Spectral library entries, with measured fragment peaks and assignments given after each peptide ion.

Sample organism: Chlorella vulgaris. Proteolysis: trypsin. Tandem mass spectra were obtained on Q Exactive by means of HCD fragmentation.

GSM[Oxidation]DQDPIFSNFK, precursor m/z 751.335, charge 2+
[101.071, 68] = imm Q
[102.055, 28]
[110.072, 15]
[112.051, 15]
[120.081, 77] = imm F
[127.087, 13]
[129.102, 79] = y1-H2O
[130.086, 34] = y1-NH3
[136.076, 91]
[141.102, 26]
[143.082, 10]
[143.118, 33]
[147.113, 62] = y1
[152.057, 9]
[153.066, 10]
[155.081, 12]
[157.097, 8]
[159.091, 12]
[169.097, 55]
[169.134, 27]
[171.113, 37]
[172.108, 70]
[173.092, 9]
[173.128, 10]
[175.119, 47]
[183.149, 26]
[184.073, 8]
[185.092, 33]
[185.129, 8]
[187.071, 8]
[193.096, 9]
[197.128, 25]
[199.108, 26]
[200.103, 42]
[201.087, 10]
[201.123, 25]
[202.082, 10]
[204.134, 9]
[209.129, 8]
[210.087, 11]
[211.144, 10]
[213.087, 11]
[214.156, 9]
[216.098, 14]
[224.102, 9]
[226.119, 15]
[227.102, 14]
[228.134, 13]
[229.117, 14]
[230.115, 9]
[240.134, 26]
[242.151, 12]
[244.094, 9]
[244.166, 78]
[251.067, 44]
[263.069, 12]
[266.150, 12]
[268.165, 13]
[294.181, 32] = y2
[325.116, 8]
[333.164, 15]
[337.187, 26]
[368.684, 13]
[369.183, 15]
[397.210, 12]
[404.203, 13]
[407.123, 9] = b4
[408.226, 9] = y3
[440.286, 43]
[464.291, 8]
[466.232, 30]
[468.241, 9]
[495.255, 58] = y4
[513.272, 14]
[537.265, 32]
[588.218, 8]
[588.306, 24]
[608.301, 27]
[636.406, 30]
[642.328, 53] = y5
[679.345, 49]
[688.339, 8]
[711.331, 9]
[807.392, 13]
[836.480, 24]
[852.461, 100] = y7
[854.458, 12]
[862.461, 10]
[949.476, 9] = y8-H2O
[950.961, 12]
[967.481, 30] = y8
[1006.582, 8]
[1025.542, 14]
[1031.476, 10]
[1079.524, 11]
[1095.541, 8] = y9
[1103.632, 27]
[1175.596, 24]
[1210.561, 13] = y10
[1301.737, 25]
Probability: 0.99

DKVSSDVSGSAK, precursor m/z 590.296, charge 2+
[100.068, 3]
[100.895, 2]
[101.071, 14]
[102.056, 4]
[102.680, 3]
[108.091, 2]
[110.072, 11]
[113.072, 3]
[115.087, 3]
[115.489, 3]
[127.087, 4]
[129.066, 6]
[129.102, 100] = y1-H2O
[130.086, 5] = y1-NH3
[131.082, 4] = internal SA-CO
[139.088, 4]
[141.066, 4] = internal SA-H2O
[143.082, 6]
[145.061, 4] = internal SG
[146.629, 3]
[147.113, 16] = y1
[155.082, 3]
[159.077, 3] = internal SA
[169.097, 5]
[175.119, 5]
[183.113, 3]
[184.108, 6]
[197.583, 3]
[198.088, 4] = internal GSA-H2O
[199.108, 3]
[201.126, 3] = y2-NH3
[209.092, 16]
[216.098, 5] = internal GSA
[218.150, 6] = y2
[226.119, 46] = b2-H2O
[227.102, 4] = b2-NH3
[230.077, 5]
[230.114, 4]
[240.100, 3]
[244.130, 40] = b2
[244.166, 4]
[256.166, 13]
[276.162, 4]
[304.132, 4]
[305.182, 4] = y3
[315.205, 4] = a3
[325.186, 21] = b3-H2O
[327.168, 3]
[343.199, 26] = b3
[353.419, 3]
[362.205, 6] = y4
[449.235, 19] = y5
[532.782, 3] = y11++
[533.288, 4] = y11++ M+1
[548.302, 12] = y6
[549.732, 3]
[562.250, 4]
[582.283, 4]
[606.291, 6]
[616.720, 3]
[620.259, 4]
[663.333, 6] = y7
[677.268, 5]
[750.363, 15] = y8
[837.394, 73] = y9
[936.462, 41] = y10
[938.462, 4]
Probability: 0.99